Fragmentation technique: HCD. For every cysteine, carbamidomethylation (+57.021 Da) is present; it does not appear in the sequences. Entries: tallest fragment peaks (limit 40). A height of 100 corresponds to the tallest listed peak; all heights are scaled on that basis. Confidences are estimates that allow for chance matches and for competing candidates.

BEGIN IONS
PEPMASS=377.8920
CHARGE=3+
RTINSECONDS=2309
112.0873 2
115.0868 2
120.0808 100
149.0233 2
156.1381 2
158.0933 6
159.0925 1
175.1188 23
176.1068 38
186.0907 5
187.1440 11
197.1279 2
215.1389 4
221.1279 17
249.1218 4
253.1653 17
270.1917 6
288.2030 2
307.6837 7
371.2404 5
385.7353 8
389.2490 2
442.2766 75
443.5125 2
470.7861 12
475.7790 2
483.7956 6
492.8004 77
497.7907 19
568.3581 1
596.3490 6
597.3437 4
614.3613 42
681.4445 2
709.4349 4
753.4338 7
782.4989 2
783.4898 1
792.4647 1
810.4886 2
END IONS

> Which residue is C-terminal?
That is arginine (R).

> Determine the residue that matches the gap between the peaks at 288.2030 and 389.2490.
Delta = 101.0460; match: threonine (T) (residue mass 101.0477).

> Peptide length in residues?
It contains 9 residues.

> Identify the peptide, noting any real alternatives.
FTLRPQTLR
P(correct): 99%
Also possible: none

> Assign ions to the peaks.
112.09 = immonium R-NH3; 120.08 = immonium F; 158.09 = y1-NH3; 175.12 = y1; 187.14 = internal-TL-CO; 197.13 = internal-TL-H2O; 215.14 = internal-TL; 221.13 = a2; 249.12 = b2; 270.19 = y2-H2O; 288.20 = y2; 307.68 = y5(2+); 371.24 = y3-H2O; 385.74 = y6(2+); 389.25 = y3; 442.28 = y7(2+); 483.80 = y8-H2O(2+); 492.80 = y8(2+); 596.35 = y5-H2O; 614.36 = y5; 753.43 = y6-NH3